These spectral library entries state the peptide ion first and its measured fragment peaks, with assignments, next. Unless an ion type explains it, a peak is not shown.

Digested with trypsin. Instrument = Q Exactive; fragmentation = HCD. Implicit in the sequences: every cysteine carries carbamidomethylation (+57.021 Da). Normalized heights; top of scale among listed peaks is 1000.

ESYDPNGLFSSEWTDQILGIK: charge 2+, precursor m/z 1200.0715
- 269.1260:584 (internal PNG)
- 285.1571:225 (internal NGL)
- 317.2187:722 (y3)
- 382.2093:368 (internal PNGL)
- 430.3048:825 (y4)
- 543.3897:474 (y5)
- 671.4440:400 (y6)
- 745.2817:339 (b7-H2O)
- 786.4756:269 (y7)
- 887.5226:504 (y8)
- 1073.5958:323 (y9)
- 1289.6705:420 (y11)
- 1376.7065:973 (y12)
- 1523.7887:1000 (y13)
Chance of being right: 0.99

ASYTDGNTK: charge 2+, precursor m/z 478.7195
- 74.0600:17 (imm(T))
- 84.0807:28 (imm(K-NH3))
- 87.0553:21 (imm(N))
- 129.1019:27 (y1-H2O)
- 130.0865:13 (y1-NH3)
- 131.0816:265 (a2)
- 136.0758:1000 (imm(Y))
- 141.0657:13 (b2-H2O)
- 147.1132:30 (y1)
- 159.0764:182 (b2)
- 223.1076:172 (internal SY-CO)
- 230.1485:12 (y2-H2O)
- 237.1232:76 (internal YT-CO)
- 247.1068:16 (internal YT-H2O)
- 248.1600:65 (y2)
- 251.1019:47 (internal SY)
- 265.1178:49 (internal YT)
- 273.1194:15 (internal GNT)
- 287.0969:12 (internal DGN)
- 304.1284:52 (b3-H2O)
- 362.2013:27 (y3)
- 388.1470:31 (internal TDGN)
- 390.6784:36 (y7-H2O 2+)
- 399.6844:49 (y7 2+)
- 419.2259:130 (y4)
- 434.1962:64 (y8-H2O 2+)
- 534.2512:202 (y5)
- 617.2879:37 (y6-H2O)
- 618.2747:22 (y6-NH3)
- 635.2994:338 (y6)
- 780.3593:19 (y7-H2O)
- 798.3619:101 (y7)
- 867.3843:16 (y8-H2O)
- 885.3985:17 (y8)
Chance of being right: 0.99